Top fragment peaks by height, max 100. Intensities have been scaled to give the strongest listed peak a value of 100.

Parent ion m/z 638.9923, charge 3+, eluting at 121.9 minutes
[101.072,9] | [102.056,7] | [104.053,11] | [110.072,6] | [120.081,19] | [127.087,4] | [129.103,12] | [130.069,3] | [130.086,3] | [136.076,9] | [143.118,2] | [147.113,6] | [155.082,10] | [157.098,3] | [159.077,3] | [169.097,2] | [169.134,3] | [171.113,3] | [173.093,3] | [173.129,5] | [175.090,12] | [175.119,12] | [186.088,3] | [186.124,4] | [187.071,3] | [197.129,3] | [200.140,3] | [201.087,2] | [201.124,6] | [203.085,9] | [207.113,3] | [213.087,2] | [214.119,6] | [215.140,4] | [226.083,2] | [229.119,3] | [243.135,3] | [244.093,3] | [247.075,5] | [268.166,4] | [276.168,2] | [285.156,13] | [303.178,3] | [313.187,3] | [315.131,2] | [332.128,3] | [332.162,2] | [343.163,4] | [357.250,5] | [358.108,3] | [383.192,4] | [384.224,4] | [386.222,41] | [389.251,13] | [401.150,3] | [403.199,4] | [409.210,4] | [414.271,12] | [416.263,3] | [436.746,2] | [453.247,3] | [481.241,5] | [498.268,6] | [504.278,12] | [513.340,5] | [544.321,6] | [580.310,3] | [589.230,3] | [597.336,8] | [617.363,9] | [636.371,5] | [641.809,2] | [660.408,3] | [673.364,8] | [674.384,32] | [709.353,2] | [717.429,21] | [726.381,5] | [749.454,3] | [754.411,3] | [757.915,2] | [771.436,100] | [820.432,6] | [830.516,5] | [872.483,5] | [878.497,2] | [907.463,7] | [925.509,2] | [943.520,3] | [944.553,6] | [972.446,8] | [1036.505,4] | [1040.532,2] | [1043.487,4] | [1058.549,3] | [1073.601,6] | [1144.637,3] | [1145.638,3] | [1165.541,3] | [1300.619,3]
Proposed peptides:
1. VGQVNVEMDATPGIDLTR (prob. 99%)
Modified residues: none; Theoretical neutral mass: 1913.9517 Da; Precursor error: +1.8 ppm; Explained intensity: 63%; Bonds covered: 16 of 17; Species: Homo sapiens; Neutral mass: 1913.955 Da; Residues the ladder does not order: V1-G2
Peak identities: 101.072 is immonium Q; 102.056 is immonium E; 104.053 is immonium M; 127.087 is PG-CO internal; 129.103 is a2; 143.118 is GI-CO internal; 155.082 is PG internal; 157.098 is b2; 159.077 is DA-CO internal; 171.113 is GI internal; 173.093 is AT internal; 175.119 is y1; 186.088 is GQ internal; 186.124 is y3-H2O²⁺; 187.071 is DA internal; 197.129 is LT-H2O internal; 201.124 is VE-CO internal; 214.119 is VN internal; 215.140 is LT internal; 229.119 is VE internal; 247.075 is MD internal; 268.166 is PGI internal; 276.168 is y2; 285.156 is b3; 313.187 is VNV internal; 343.163 is NVE internal; 383.192 is PGID internal; 384.224 is b4; 386.222 is y7²⁺; 389.251 is y3; 436.746 is y8²⁺; 481.241 is b5-NH3; 498.268 is b5; 504.278 is y4; 580.310 is b6-NH3; 597.336 is b6; 617.363 is y5; 674.384 is y6; 709.353 is y13²⁺; 726.381 is b7; 754.411 is y7-NH3; 771.436 is y7; 872.483 is y8; 925.509 is y9-H2O; 943.520 is y9; 972.446 is b9; 1040.532 is y10-H2O; 1043.487 is b10; 1058.549 is y10; 1300.619 is y12-H2O

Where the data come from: Sample: Homo sapiens. The sample: material: stimulated saliva; extract: LysC and trypsin digest; method: nano-LC C18 reversed phase, Q Exactive HF, top12 DDA HCD. Fragmentation was carried out by HCD.